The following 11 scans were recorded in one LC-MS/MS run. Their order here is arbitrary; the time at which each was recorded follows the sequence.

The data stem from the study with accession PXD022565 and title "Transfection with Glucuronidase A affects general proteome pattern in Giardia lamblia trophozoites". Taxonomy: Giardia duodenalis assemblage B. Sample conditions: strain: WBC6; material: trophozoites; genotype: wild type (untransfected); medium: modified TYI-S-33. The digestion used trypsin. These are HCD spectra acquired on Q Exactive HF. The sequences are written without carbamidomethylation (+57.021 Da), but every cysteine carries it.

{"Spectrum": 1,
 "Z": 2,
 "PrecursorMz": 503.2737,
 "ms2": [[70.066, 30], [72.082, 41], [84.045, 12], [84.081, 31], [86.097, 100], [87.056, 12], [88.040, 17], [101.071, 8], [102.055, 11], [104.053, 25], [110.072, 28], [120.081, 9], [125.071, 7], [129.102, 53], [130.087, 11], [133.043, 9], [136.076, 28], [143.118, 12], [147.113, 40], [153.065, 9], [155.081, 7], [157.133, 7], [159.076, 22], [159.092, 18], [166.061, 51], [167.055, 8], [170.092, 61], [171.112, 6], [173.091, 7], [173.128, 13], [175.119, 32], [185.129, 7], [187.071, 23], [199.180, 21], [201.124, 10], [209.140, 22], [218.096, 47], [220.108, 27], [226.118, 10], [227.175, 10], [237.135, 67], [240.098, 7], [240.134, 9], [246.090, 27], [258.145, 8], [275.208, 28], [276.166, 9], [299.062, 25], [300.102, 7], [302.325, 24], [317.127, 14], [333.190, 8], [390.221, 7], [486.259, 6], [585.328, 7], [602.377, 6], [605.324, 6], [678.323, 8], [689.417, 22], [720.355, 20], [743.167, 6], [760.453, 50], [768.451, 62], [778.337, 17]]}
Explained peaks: 72.082: immonium V | 84.081: immonium K-NH3 | 86.097: immonium L/I | 87.056: a1+ | 88.040: immonium D | 104.053: immonium M | 129.102: y1-H2O+ | 130.087: y1-NH3+ | 147.113: y1+ | 218.096: a2+ | 240.134: int. ASV-H2O | 246.090: b2+ | 258.145: int. ASV | 275.208: y2+ | 300.102: b3-NH3+ | 317.127: b3+ | 602.377: y5+ | 689.417: y6+ | 760.453: y7+
Candidates: {"NMASVLDKK": "99%"}
Elution time: 19.7 minutes

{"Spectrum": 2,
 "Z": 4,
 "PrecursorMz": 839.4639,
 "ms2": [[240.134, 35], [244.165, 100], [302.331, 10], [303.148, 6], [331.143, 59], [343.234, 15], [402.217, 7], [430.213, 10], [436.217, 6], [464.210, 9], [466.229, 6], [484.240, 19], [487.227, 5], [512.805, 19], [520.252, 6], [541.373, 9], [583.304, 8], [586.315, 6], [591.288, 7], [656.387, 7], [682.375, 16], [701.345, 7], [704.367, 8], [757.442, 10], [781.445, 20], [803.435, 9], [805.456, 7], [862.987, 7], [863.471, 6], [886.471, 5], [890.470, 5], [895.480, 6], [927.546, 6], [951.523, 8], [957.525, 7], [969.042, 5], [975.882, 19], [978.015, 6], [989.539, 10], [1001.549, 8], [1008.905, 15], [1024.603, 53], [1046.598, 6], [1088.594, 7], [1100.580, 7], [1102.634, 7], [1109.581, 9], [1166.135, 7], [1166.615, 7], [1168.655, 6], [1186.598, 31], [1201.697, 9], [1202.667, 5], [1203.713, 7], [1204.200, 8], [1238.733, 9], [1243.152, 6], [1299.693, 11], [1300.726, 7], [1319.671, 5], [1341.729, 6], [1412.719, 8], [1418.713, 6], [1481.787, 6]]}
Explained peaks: 244.165: y2+ | 303.148: a3+ | 331.143: b3+ | 343.234: y3+ | 402.217: a4+ | 430.213: b4+ | 466.229: b9-H2O++ | 484.240: int. PGLTD | 487.227: b5+ | 512.805: y10++ | 541.373: y5+ | 583.304: int. PGLTDV | 656.387: y6+ | 757.442: y7+ | 805.456: y16++ | 862.987: y17++ | 927.546: y9+ | 969.042: y19++ | 975.882: y29+++ | 1008.905: y30+++ | 1024.603: y10+ | 1046.598: y31+++ | 1100.580: b22-H2O++ | 1102.634: y22-H2O++ | 1109.581: b22++ | 1166.135: b23++ | 1203.713: y24++ | 1238.733: y12+ | 1243.152: b25++ | 1299.693: b26++ | 1319.671: b13+ | 1341.729: b27-NH3++
Candidates: {"GCIVGPDLHALSVVLVDAGDKTLPGLTDVVVPK": "99%"}
Elution time: 64.9 minutes

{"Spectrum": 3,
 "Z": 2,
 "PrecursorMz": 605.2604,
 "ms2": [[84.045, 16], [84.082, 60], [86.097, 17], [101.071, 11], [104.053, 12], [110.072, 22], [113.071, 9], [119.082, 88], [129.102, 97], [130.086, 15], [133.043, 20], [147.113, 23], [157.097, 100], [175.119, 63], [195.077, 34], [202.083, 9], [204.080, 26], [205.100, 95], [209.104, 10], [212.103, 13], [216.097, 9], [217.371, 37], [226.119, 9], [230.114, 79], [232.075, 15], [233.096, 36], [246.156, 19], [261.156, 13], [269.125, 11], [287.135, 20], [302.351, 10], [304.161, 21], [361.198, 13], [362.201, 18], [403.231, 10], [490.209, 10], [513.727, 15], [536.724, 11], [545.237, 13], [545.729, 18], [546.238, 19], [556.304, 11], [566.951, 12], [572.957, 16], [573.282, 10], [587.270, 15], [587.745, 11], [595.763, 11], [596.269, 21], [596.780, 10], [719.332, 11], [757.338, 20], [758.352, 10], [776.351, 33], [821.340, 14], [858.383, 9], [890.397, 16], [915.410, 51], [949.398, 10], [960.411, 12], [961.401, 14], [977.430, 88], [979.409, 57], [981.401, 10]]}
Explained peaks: 84.045: immonium E-H2O | 104.053: immonium M | 175.119: y1+ | 205.100: a2+ | 233.096: b2+ | 246.156: y2+ | 545.729: y10-H2O++ | 719.332: y6+ | 776.351: y7+ | 890.397: y8+ | 960.411: y9-NH3+ | 977.430: y9+
Candidates: {"TMSNGNTEEAR": "99%"}
Elution time: 12.0 minutes

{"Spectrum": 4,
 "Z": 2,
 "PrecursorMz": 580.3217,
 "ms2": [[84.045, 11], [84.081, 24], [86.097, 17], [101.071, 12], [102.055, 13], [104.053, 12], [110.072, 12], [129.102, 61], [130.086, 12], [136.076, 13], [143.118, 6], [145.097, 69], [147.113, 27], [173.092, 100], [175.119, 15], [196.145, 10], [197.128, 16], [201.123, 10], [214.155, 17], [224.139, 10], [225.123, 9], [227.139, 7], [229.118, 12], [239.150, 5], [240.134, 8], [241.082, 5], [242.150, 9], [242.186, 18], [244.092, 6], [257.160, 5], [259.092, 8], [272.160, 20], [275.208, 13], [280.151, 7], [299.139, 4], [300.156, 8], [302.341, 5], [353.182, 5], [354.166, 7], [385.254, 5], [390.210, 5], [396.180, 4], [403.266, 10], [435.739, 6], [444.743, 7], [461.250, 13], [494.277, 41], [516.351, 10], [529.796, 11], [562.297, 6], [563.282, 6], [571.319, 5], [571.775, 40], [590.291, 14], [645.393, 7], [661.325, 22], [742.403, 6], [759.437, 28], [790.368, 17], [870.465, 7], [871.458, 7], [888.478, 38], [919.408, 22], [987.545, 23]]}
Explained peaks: 84.045: immonium E-H2O | 84.081: immonium K-NH3 | 86.097: immonium L/I | 101.071: immonium Q | 102.055: immonium E | 129.102: y1-H2O+ | 130.086: y1-NH3+ | 145.097: a2+ | 147.113: y1+ | 173.092: b2+ | 201.123: int. VE-CO | 229.118: int. VE | 244.092: int. EN | 257.160: int. QK | 272.160: b3+ | 275.208: y2+ | 300.156: int. AVE | 385.254: y3-H2O+ | 403.266: y3+ | 435.739: y7-H2O++ | 444.743: y7++ | 494.277: y8++ | 516.351: y4+ | 529.796: y9++ | 571.319: p-H2O++ | 645.393: y5+ | 742.403: y6-NH3+ | 759.437: y6+ | 870.465: y7-H2O+ | 871.458: y7-NH3+ | 888.478: y7+ | 987.545: y8+
Candidates: {"TAVENEIQKK": "99%"}
Likely also present: QLEEAEANTR, charge 2, m/z 580.78; its peaks: 175.119: y1+ | 242.150: b2+ | 390.210: y3+ | 461.250: y4+ | 590.291: y5+ | 661.325: y6+ | 790.368: y7+ | 919.408: y8+
Elution time: 14.4 minutes

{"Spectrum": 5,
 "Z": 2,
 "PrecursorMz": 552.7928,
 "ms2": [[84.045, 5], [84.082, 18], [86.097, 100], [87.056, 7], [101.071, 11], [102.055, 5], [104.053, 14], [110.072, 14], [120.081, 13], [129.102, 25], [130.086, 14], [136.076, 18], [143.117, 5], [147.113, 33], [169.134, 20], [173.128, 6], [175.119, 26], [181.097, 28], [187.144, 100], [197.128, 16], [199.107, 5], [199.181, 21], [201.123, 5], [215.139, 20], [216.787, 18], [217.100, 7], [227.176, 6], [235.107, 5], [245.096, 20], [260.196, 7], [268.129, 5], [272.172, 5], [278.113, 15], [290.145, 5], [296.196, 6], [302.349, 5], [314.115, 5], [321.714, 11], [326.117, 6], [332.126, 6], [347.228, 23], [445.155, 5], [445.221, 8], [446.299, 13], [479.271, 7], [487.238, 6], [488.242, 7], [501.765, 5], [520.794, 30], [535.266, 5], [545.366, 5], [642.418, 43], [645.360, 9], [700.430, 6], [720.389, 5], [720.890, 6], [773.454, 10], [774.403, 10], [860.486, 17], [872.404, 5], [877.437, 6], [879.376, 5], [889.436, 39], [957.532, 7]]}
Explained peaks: 84.082: immonium K-NH3 | 86.097: immonium L/I | 104.053: immonium M | 129.102: y1-H2O+ | 130.086: y1-NH3+ | 147.113: y1+ | 181.097: b2-CH4SO+ | 217.100: a2+ | 245.096: b2+ | 260.196: y2+ | 268.129: b3-CH4SO+ | 296.196: int. PVV | 314.115: b3-H2O+ | 321.714: y6++ | 332.126: b3+ | 347.228: y3+ | 445.155: b4-H2O+ | 446.299: y4+ | 479.271: y9++ | 520.794: p-CH4SO++ | 545.366: y5+ | 642.418: y6+ | 773.454: y7+ | 860.486: y8+ | 957.532: y9+
Candidates: {"M[Oxidation]PSMPVVSLK": "99%"}
Elution time: 33.6 minutes

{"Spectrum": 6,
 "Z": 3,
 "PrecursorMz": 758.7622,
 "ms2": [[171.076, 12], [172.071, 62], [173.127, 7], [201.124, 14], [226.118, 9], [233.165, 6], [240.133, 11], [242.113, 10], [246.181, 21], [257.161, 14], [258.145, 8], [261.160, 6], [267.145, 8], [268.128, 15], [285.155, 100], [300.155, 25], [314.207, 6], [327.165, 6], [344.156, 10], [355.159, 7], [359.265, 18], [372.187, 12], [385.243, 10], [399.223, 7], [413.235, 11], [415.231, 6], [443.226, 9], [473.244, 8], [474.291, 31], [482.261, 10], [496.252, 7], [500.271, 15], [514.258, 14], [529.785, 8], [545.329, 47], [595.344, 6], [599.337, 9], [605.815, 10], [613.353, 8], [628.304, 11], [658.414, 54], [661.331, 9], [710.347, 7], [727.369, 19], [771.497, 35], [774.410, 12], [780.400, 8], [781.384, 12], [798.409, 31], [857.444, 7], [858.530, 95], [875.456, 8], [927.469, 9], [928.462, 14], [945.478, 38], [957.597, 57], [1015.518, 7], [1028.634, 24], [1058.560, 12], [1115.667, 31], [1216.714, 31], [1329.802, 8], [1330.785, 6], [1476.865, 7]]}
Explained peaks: 172.071: b2+ | 173.127: int. IS-CO | 201.124: int. IS | 233.165: int. FL-CO | 240.133: int. GIS-H2O | 246.181: y2+ | 257.161: a3+ | 258.145: int. GIS | 261.160: int. FL | 267.145: b3-H2O+ | 268.128: b3-NH3+ | 285.155: b3+ | 300.155: int. LAD | 314.207: int. SIL | 344.156: int. SGAQ | 355.159: b4-NH3+ | 359.265: y3+ | 372.187: b4+ | 385.243: int. SILA | 399.223: int. ADIV | 474.291: y4+ | 545.329: y5+ | 628.304: b7+ | 658.414: y6+ | 710.347: b8-NH3+ | 727.369: b8+ | 771.497: y7+ | 780.400: b9-H2O+ | 781.384: b9-NH3+ | 798.409: b9+ | 858.530: y8+ | 927.469: b10-H2O+ | 945.478: b10+ | 957.597: y9+ | 1028.634: y10+ | 1058.560: b11+ | 1115.667: y11+ | 1216.714: y12+ | 1329.802: y13+ | 1476.865: y14+
Candidates: {"NGISGAQVAFLTSAVSILADIVK": "99%"}
Elution time: 71.4 minutes

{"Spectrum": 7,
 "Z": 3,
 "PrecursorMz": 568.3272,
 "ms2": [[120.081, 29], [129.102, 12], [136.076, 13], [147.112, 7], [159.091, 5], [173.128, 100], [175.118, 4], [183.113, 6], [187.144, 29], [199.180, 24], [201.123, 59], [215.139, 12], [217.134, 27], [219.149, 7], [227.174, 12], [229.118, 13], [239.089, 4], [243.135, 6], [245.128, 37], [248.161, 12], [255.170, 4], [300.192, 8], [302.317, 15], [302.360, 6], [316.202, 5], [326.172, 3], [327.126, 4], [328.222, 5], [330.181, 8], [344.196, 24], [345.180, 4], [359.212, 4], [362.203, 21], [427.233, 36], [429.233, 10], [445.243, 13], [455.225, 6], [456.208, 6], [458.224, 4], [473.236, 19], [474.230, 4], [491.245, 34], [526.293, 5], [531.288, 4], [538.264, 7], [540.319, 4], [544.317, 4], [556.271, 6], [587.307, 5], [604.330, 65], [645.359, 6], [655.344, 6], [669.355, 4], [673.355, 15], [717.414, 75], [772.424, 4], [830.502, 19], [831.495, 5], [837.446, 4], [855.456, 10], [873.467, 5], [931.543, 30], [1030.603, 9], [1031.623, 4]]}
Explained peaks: 120.081: immonium F | 129.102: y1-H2O+ | 147.112: y1+ | 173.128: a2+ | 183.113: b2-H2O+ | 187.144: int. TI-CO | 199.180: int. II-CO | 201.123: b2+ | 215.139: int. TI | 217.134: int. PF-CO | 227.174: int. II | 229.118: int. VE | 243.135: int. IE | 245.128: int. PF | 248.161: y2+ | 300.192: b3+ | 326.172: int. VEP | 328.222: int. TII | 344.196: y3-H2O+ | 345.180: y3-NH3+ | 359.212: y6++ | 362.203: y3+ | 429.233: b4+ | 445.243: int. PFVT | 458.224: int. IENT | 473.236: y4-H2O+ | 491.245: y4+ | 526.293: b5+ | 587.307: y5-NH3+ | 604.330: y5+ | 645.359: a6+ | 655.344: b6-H2O+ | 673.355: b6+ | 717.414: y6+ | 772.424: b7+ | 830.502: y7+ | 855.456: b8-H2O+ | 873.467: b8+ | 931.543: y8+ | 1030.603: y9+
Candidates: {"SLVEPFVTIIIENTK": "99%"}
Elution time: 62.3 minutes

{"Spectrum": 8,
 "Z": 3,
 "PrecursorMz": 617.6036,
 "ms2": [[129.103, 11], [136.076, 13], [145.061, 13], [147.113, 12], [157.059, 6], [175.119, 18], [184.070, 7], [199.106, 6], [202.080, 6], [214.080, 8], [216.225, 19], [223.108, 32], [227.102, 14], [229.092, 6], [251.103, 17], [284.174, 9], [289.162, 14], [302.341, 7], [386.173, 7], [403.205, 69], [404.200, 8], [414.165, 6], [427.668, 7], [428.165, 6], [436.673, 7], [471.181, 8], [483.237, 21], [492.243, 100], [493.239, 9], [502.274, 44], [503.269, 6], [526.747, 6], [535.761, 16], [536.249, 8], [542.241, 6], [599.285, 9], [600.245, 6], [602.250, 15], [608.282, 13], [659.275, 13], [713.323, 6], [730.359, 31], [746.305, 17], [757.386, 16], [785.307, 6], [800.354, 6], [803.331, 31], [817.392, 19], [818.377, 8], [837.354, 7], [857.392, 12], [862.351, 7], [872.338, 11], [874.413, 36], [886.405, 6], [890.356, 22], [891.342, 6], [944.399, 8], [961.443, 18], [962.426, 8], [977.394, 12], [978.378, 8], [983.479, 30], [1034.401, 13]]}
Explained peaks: 145.061: int. GS | 175.119: y1+ | 229.092: int. NN | 289.162: y2+ | 403.205: y3+ | 502.274: y4+ | 599.285: y5-NH3+ | 602.250: b5+ | 659.275: b6+ | 730.359: y6+ | 746.305: b7+ | 803.331: b8+ | 817.392: y7+ | 857.392: y8-NH3+ | 874.413: y8+ | 890.356: b9+ | 961.443: y9+ | 977.394: b10+
Candidates: {"SDRNEGSGSSGSNNVNNR": "99%"}
Elution time: 11.5 minutes

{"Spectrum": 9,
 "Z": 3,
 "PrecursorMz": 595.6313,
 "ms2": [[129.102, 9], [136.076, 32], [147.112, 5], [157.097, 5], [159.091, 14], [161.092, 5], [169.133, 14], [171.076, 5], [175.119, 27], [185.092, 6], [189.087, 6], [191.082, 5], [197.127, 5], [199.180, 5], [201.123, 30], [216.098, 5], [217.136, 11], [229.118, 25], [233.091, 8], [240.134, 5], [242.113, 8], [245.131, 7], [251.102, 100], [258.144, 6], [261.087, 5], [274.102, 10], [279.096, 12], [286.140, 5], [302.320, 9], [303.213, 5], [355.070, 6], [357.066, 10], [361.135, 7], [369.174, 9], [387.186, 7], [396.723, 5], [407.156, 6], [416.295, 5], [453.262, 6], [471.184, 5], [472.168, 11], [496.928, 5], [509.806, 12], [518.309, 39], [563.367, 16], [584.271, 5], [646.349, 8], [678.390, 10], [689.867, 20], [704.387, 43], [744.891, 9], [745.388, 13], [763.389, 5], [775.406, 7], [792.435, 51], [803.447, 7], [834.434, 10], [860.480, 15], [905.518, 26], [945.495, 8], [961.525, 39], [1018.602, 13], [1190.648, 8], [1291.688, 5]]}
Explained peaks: 136.076: immonium Y | 161.092: int. ST-CO | 171.076: int. ST-H2O | 175.119: y1+ | 189.087: int. ST | 201.123: int. DL-CO | 216.098: int. QS | 229.118: int. DL | 251.102: a2+ | 261.087: b2-H2O+ | 274.102: int. TGD | 279.096: b2+ | 286.140: int. GDL | 303.213: y2+ | 361.135: int. STGD | 387.186: int. TGDL | 396.723: y6++ | 407.156: b3+ | 416.295: y3+ | 453.262: y7++ | 509.806: y8++ | 563.367: y4+ | 646.349: y11++ | 678.390: y5+ | 689.867: y12++ | 744.891: y13-H2O++ | 745.388: y13-NH3++ | 775.406: y6-NH3+ | 792.435: y6+ | 905.518: y7+ | 1018.602: y8+ | 1190.648: y10+ | 1291.688: y11+
Candidates: {"DYQSTGDLINDFLKR": "99%"}
Elution time: 49.2 minutes

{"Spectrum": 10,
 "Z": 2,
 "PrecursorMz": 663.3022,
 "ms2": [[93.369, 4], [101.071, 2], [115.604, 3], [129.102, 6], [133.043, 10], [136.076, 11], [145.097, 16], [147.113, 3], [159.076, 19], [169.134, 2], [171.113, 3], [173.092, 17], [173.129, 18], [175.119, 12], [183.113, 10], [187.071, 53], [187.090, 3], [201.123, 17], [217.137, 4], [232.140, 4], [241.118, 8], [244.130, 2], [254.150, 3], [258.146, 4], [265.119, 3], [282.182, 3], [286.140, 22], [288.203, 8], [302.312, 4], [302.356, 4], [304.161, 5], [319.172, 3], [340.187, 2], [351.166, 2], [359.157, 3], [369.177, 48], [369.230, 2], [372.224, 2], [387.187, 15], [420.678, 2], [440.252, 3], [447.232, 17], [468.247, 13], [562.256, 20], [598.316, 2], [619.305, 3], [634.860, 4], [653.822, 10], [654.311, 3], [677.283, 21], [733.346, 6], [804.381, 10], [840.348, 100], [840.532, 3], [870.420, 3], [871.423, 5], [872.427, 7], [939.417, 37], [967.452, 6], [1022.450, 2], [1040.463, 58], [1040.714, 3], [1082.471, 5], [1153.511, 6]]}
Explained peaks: 101.071: immonium Q | 136.076: immonium Y | 159.076: a2+ | 171.113: int. AV | 173.129: int. VT-CO | 175.119: y1+ | 183.113: int. VT-H2O | 187.071: b2+ | 201.123: int. VT | 232.140: y2+ | 258.146: a3+ | 286.140: b3+ | 319.172: y3+ | 369.177: b4-H2O+ | 387.187: b4+ | 420.678: y7++ | 447.232: y4+ | 468.247: b5-H2O+ | 562.256: y5+ | 677.283: y6+ | 840.348: y7+ | 939.417: y8+ | 1022.450: y9-H2O+ | 1040.463: y9+
Candidates: {"DAVTVYDDQSGR": "99%"}
Elution time: 21.2 minutes

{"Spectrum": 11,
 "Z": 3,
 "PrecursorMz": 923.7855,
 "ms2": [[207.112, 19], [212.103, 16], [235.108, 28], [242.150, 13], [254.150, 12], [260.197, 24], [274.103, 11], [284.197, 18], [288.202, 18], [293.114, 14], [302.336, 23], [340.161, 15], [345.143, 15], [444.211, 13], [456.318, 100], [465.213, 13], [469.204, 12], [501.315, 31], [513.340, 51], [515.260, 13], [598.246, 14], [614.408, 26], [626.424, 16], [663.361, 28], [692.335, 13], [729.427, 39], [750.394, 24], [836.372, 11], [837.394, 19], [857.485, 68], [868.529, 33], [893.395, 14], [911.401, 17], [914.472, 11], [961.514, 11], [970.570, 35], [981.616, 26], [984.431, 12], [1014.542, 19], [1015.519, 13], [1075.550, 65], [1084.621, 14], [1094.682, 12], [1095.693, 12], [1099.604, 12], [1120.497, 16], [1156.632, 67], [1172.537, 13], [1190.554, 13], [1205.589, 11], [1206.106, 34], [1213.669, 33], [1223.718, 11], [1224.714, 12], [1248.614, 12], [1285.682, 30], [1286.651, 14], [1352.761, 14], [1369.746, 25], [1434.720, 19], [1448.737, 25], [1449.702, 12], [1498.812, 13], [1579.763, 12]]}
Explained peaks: 274.103: b3+ | 288.202: y2+ | 345.143: b4+ | 444.211: b5+ | 501.315: y4+ | 614.408: y5+ | 729.427: y6+ | 857.485: y7+ | 970.570: y8+ | 1099.604: y9+ | 1156.632: y10+ | 1172.537: b13-H2O+ | 1190.554: b13+ | 1248.614: y23++ | 1285.682: y11+ | 1448.737: y12+ | 1579.763: y13+
Candidates: {"TGDAVEASTTSVAMYEGEIQDINVLR": "90%"}
Likely also present: VGQAHGISPLDPNQEELLNQLGPVLK, charge 3, m/z 922.83; its peaks: 260.197: y2+ | 456.318: y4+ | 513.340: y5+ | 626.424: y6+ | 663.361: b7+ | 750.394: b8+ | 868.529: y8+ | 981.616: y9+ | 1075.550: b11+ | 1286.651: b13+
Elution time: 51.8 minutes